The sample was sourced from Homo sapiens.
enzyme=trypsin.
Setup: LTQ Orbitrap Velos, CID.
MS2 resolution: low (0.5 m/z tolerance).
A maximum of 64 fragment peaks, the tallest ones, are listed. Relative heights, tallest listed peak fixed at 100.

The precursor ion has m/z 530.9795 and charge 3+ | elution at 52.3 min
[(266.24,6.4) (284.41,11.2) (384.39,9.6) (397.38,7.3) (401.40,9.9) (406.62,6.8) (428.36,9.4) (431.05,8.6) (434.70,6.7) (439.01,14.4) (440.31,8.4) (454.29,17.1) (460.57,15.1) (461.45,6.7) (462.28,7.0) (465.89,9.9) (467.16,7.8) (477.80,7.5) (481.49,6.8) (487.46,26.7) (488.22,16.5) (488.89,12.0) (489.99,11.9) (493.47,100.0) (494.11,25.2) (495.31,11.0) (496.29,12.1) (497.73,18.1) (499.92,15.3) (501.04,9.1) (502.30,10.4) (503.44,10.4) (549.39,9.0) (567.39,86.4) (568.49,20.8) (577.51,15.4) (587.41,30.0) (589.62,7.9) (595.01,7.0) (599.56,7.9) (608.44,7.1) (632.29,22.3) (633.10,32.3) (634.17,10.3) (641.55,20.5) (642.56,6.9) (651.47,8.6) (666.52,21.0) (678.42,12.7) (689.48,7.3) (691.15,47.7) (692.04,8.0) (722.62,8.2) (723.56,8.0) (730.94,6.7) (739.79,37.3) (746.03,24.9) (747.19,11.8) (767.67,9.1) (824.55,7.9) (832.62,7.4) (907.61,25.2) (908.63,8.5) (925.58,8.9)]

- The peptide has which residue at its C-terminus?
  Lysine (K)

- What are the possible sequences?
  LPVQGLSETVGILHK [99%]

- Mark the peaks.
  * 397.38 = y3
* 567.39 = y5
* 666.52 = y6
* 767.67 = y7
* 384.39 = y7++
* 577.51 = y11++
* 641.55 = y12++
* 691.15 = y13++
* 739.79 = y14++
* 493.47 = y14+++
* 608.44 = b6
* 824.55 = b8
* 925.58 = b9
* 266.24 = y2-H2O
* 284.41 = y5++ or y2
* 568.49 = y5 M+1